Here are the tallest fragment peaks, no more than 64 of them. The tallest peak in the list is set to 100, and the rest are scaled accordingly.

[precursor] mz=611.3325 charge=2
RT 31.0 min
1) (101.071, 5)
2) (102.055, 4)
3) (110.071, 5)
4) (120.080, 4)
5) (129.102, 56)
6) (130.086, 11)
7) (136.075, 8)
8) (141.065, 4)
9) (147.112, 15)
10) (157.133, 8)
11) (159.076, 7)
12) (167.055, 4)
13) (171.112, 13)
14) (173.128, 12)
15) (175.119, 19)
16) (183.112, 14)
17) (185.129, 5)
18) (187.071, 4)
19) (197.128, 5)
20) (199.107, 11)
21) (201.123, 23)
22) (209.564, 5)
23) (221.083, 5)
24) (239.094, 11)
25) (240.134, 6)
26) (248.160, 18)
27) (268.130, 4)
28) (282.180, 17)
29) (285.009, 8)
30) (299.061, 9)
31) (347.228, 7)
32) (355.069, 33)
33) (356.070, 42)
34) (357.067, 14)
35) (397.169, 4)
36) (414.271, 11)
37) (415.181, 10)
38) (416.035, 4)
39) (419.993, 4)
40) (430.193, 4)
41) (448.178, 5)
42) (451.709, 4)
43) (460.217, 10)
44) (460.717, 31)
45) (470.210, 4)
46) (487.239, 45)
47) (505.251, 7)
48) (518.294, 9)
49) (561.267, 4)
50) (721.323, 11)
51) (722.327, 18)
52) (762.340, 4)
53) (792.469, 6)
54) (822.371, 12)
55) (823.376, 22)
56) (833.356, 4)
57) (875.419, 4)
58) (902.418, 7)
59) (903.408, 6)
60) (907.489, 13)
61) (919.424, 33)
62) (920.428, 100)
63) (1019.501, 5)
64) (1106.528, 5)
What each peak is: 102.055 [E immonium], 120.080 [F immonium], 129.102 [y1-H2O], 130.086 [y1-NH3], 147.112 [y1], 159.076 [a2], 187.071 [b2], 248.160 [y2], 347.228 [y3], 430.193 [b4], 518.294 [y9++], 762.340 [b7], 875.419 [b8], 907.489 [y8]
Sequence: GEKDFNALVTK
Probability: 90%
Molecular formula: C54H88N14O18
Error: +8.5 ppm
Share of listed intensity explained: 19%
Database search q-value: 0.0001

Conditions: The peptides come from proteins digested with trypsin. Instrument of acquisition: Q Exactive HF.